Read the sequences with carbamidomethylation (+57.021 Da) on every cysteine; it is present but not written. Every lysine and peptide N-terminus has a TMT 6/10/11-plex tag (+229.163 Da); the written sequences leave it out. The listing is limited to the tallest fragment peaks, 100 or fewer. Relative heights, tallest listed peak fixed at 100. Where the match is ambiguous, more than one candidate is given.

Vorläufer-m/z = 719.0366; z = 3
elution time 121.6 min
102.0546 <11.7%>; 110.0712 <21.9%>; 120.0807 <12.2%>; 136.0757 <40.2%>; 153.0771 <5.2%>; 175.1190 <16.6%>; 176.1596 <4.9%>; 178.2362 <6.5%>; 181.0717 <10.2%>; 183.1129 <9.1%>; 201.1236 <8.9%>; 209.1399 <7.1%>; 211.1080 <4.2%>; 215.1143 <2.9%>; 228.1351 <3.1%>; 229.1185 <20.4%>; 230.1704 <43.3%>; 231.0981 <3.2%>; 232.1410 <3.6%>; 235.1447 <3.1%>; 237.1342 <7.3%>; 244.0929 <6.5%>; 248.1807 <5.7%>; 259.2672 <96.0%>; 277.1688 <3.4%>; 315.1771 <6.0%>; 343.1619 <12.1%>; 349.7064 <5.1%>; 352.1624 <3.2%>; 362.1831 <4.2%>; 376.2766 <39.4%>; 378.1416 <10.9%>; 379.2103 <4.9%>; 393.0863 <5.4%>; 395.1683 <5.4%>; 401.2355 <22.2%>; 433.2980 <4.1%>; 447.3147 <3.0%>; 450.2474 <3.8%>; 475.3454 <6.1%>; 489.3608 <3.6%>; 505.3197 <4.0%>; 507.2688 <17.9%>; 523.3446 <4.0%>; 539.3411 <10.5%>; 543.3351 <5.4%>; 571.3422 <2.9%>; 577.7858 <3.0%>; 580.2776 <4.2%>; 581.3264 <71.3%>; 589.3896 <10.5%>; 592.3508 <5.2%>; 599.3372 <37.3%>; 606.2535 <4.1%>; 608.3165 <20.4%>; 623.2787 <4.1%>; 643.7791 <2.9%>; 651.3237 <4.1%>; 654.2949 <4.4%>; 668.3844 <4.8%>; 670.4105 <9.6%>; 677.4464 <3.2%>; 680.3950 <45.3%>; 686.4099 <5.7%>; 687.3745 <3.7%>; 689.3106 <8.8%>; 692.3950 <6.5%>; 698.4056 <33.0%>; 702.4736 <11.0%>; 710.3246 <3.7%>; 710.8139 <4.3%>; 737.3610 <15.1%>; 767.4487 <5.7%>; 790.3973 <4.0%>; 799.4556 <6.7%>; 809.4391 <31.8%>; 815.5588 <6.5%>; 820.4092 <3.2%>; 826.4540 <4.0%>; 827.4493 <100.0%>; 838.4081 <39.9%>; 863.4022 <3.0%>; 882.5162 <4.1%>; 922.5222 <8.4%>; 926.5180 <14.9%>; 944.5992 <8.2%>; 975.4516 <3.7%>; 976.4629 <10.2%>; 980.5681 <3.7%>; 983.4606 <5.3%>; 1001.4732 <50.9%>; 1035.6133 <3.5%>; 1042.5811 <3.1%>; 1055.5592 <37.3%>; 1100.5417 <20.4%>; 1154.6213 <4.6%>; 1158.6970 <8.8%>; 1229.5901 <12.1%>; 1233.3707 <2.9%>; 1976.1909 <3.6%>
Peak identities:
175.1190: y1 +R
232.1410: y2 +G
379.2103: y3 +F
450.2474: y4 +A
507.2688: y5 +G
608.3165: y6 +T
737.3610: y7 +E
838.4081: y8 +T
1001.4732: y9 +Y
1100.5417: y10 +V
1229.5901: y11 +E
401.2355: b2 +GN
599.3372: b4 +PT
698.4056: b5 +V
827.4493: b6 +E
926.5180: b7 +V
1055.5592: b8 +E
1154.6213: b9 +V
215.1143: y2-NH3
362.1831: y3-NH3
983.4606: y9-H2O
581.3264: b4-H2O
680.3950: b5-H2O
809.4391: b6-H2O
571.3422: a4
670.4105: a5
799.4556: a6
183.1129: int. TV-H2O
201.1236: int. TV
211.1080: int. VE-H2O
229.1185: int. VE
231.0981: int. TE
102.0546: imm E
120.0807: imm F
136.0757: imm Y
230.1704: tag ion
Proposed peptide: GNPTVEVEVYTETGAFGR - 99%
Mods: only the fixed ones; Backbone bonds with an ion: 15 of 17; Protein match: Enolase (eno, P37869); Position in protein: 17-34; Residues the ladder does not order: G1-N2, P3-T4

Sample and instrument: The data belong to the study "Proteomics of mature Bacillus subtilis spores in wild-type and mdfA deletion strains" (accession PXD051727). Organism(s): Bacillus subtilis PY79. Conditions of this sample: strain: PY79; material: mature spores; extract: high pH reversed-phase peptide fraction; fraction: 2. Proteins were digested with trypsin. The mass spectrometer was Orbitrap Fusion.